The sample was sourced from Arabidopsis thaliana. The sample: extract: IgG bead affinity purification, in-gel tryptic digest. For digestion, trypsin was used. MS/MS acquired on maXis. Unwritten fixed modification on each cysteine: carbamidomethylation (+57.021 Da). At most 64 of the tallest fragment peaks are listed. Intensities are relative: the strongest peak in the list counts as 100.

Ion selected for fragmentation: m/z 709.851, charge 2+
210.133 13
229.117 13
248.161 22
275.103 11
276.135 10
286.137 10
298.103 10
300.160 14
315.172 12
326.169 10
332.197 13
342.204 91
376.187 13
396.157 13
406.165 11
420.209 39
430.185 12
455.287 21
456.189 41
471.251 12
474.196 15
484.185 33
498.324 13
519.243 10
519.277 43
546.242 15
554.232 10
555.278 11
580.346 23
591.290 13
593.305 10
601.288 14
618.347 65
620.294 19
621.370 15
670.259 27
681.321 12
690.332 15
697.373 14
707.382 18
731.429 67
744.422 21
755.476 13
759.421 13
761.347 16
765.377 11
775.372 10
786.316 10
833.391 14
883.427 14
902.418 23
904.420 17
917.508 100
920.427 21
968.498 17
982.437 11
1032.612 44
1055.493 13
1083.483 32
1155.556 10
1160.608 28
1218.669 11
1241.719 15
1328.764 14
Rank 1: EEGWWLVVGDTK (prob. 0.99)
Calculated mass: 1417.6878 Da; Intensity explained: 33%; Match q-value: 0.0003; Measured neutral mass: 1417.687 Da
Peak identities:
ion	m/z
y2	248.161
y4	420.209
y5	519.277
y6	618.347
y7	731.429
y8	917.508
y10	1160.608
b3-H2O	298.103
b4-H2O	484.185
b5-H2O	670.259
GWW internal	430.185